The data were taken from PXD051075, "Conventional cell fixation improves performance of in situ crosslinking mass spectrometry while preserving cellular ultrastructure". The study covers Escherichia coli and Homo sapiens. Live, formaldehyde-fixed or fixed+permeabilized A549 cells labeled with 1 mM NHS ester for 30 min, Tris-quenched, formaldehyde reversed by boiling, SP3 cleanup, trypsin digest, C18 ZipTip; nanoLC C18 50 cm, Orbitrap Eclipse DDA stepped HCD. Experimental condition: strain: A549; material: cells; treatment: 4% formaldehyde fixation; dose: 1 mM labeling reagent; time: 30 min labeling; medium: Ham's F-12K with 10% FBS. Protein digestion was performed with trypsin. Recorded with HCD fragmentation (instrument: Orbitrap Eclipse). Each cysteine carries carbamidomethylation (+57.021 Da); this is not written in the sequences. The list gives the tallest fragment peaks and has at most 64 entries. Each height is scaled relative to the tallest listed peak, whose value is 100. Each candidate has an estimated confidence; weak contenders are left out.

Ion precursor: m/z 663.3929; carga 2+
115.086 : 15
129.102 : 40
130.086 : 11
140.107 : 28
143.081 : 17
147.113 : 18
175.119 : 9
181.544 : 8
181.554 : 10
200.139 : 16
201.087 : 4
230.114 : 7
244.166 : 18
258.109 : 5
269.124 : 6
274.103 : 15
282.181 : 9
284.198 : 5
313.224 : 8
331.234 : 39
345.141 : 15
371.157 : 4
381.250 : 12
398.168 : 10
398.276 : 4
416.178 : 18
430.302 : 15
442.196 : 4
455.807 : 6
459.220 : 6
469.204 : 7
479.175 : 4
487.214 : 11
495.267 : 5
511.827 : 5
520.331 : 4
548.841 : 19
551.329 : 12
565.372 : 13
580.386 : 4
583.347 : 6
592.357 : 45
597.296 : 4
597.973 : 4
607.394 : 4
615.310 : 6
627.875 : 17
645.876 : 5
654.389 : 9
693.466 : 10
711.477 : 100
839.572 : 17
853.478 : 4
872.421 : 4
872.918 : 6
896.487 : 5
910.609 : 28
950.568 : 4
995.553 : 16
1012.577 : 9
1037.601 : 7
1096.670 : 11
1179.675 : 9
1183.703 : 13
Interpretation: AASGEAKPK(prop)VK(prop)K
Confidence: high
Monoisotopic mass: 1324.7715 Da | Precursor mass error: -0.2 ppm | Cleavages seen: 10 of 11 | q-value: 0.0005 | Measured neutral mass: 1324.771 Da | Residues the ladder does not order: P8-K9
Fragment matches: y5+ = 711.48 | y10++ = 592.36 | y1-H2O+ = 129.10 | y2+ = 331.23 | y7+ = 910.61 | y9++ = 548.84 | y1+ = 147.11 | b5+ = 416.18 | b2+ = 143.08 | y6+ = 839.57 | y11++ = 627.88 | b10+ = 995.55 | int(AK) = 200.14 | int(ASGE) = 345.14 | int(SGE) = 274.10 | a2+ = 115.09 | y3+ = 430.30 | y10+ = 1183.70 | int(PK(prop)VK(prop)) = 565.37 | int(PK(prop)V) = 381.25 | y9+ = 1096.67 | y1-NH3+ = 130.09 | b6+ = 487.21 | b5-H2O+ = 398.17 | int(PK(prop)) = 282.18 | parent-H2O++ = 654.39 | b11+ = 1179.68 | y2-H2O+ = 313.22 | b6-H2O+ = 469.20 | b3+ = 230.11 | a6+ = 459.22 | b7+ = 615.31 | y7++ = 455.81 | b4-H2O+ = 269.12 | y10-H2O++ = 583.35 | b9+ = 896.49 | int(K(prop)V) = 284.20 | int(GEA) = 258.11 | int(EA) = 201.09 | b7-H2O+ = 597.30 | y8++ = 520.33